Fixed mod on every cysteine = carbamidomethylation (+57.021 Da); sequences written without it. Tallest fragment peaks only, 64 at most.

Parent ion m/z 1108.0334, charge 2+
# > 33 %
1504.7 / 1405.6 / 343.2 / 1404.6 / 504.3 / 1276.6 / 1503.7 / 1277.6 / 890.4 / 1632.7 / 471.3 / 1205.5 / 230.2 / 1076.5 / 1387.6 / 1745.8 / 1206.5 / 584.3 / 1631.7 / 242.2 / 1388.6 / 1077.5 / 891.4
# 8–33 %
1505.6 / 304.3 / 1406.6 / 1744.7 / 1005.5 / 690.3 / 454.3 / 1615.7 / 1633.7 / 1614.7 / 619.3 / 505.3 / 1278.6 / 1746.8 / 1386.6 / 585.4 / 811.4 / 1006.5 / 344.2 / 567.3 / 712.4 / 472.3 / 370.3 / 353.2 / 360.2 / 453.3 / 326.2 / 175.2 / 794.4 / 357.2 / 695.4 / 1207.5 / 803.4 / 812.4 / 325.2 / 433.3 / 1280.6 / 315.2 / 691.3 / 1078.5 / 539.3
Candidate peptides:
1. NDLQLQVQAEADSLADAEER [0.99]
Elemental formula: C90H147N27O38; Calculated monoisotopic mass: 2214.0400 Da; Precursor error: +5.5 ppm; Bonds covered: 18 of 19; Species: Homo sapiens; Observed mass: 2214.052 Da; Residues whose order the peaks leave open: N1-D2
Fragment assignments: 175.2 -> y1; 304.3 -> y2; 433.3 -> y3; 504.3 -> y4; 619.3 -> y5; 690.3 -> y6; 803.4 -> y7; 890.4 -> y8; 1005.5 -> y9; 1076.5 -> y10; 1205.5 -> y11; 1276.6 -> y12; 1404.6 -> y13; 1503.7 -> y14; 1631.7 -> y15; 1744.7 -> y16; 230.2 -> b2; 343.2 -> b3; 471.3 -> b4; 584.3 -> b5; 712.4 -> b6; 811.4 -> b7; 1386.6 -> y13-H2O; 1387.6 -> y13-NH3; 1614.7 -> y15-NH3; 325.2 -> b3-H2O; 326.2 -> b3-NH3; 453.3 -> b4-H2O; 454.3 -> b4-NH3; 567.3 -> b5-NH3; 695.4 -> b6-NH3; 794.4 -> b7-NH3; 315.2 -> a3; 472.3 -> b4 M+1; 505.3 -> y4 M+1; 585.4 -> b5 M+1; 691.3 -> y6 M+1; 812.4 -> b7 M+1; 891.4 -> y8 M+1; 1006.5 -> y9 M+1; 1077.5 -> y10 M+1; 1206.5 -> y11 M+1; 1277.6 -> y12 M+1; 1388.6 -> y13-NH3 M+1; 1405.6 -> y13 M+1; 1615.7 -> y15-NH3 M+1

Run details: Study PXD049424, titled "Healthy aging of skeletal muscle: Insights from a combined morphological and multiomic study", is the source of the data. The analysed material came from Homo sapiens. Cleavage enzyme: trypsin. The instrument was Orbitrap Fusion Lumos, and the fragmentation method was HCD. The fragment scans are low resolution (about ±0.5 m/z).